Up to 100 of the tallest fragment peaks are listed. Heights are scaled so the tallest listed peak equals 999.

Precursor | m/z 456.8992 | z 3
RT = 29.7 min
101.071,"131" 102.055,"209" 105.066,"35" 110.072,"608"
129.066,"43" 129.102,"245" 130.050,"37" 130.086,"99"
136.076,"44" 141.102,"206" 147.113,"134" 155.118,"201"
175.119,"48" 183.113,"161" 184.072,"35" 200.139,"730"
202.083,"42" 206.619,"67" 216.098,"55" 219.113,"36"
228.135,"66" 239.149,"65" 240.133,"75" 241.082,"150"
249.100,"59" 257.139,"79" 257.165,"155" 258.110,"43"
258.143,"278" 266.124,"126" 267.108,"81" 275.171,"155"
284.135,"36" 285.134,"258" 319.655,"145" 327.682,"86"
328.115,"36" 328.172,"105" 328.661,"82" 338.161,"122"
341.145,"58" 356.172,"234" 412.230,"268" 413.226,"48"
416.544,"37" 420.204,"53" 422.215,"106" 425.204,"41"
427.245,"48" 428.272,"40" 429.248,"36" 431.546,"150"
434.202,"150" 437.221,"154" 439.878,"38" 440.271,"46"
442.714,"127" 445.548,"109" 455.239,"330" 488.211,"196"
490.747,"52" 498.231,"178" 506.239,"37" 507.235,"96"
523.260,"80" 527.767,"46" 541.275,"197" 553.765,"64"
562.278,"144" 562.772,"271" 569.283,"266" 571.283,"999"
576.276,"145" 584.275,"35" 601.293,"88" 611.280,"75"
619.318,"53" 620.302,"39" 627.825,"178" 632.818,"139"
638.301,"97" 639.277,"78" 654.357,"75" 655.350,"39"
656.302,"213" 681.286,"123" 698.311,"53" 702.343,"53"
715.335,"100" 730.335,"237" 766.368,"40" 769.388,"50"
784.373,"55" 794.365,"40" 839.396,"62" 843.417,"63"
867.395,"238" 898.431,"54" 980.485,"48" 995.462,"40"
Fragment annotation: y1 +K at 147.113, y2 +Q at 275.171, y3 +H at 412.230, y3++ at 206.619, y4 +E at 541.275, y5 +L at 654.357, y5++ at 327.682, y6 +D at 769.388, y7 +E at 898.431, y8++ +R at 527.767, y9++ +S at 571.283, y10++ +I at 627.825, b2 +NI at 228.135, b6 at 715.335, y1-H2O at 129.102, y1-NH3 at 130.086, y2-NH3 at 258.143, y4-H2O at 523.260, y9-H2O++ at 562.278, y9-NH3++ at 562.772, y10-NH3++ at 619.318, b6-NH3 at 698.311, a2 at 200.139, internal SRED at 488.211, imm. Q at 101.071, imm. E at 102.055, imm. H at 110.072
Possible sequences:
* NISREDLEHQK - 99%
Molecular formula: C56H93N19O21; Calculated monoisotopic mass: 1367.6793 Da; Precursor error: -2.6 ppm; Explained intensity: 44%; Bonds covered: 10 of 10; Source protein: Porin (PBR_0518, D8DYZ0); Organism: Segatella baroniae; Measured neutral mass: 1367.676 Da; Order not fixed by the main ion series: none

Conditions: Sample species: Segatella baroniae B14. Sample conditions: strain: B14; material: cells; medium: M2-B. Digestion enzyme: trypsin. Peptides were fragmented with HCD and the spectra were recorded on Q Exactive HF.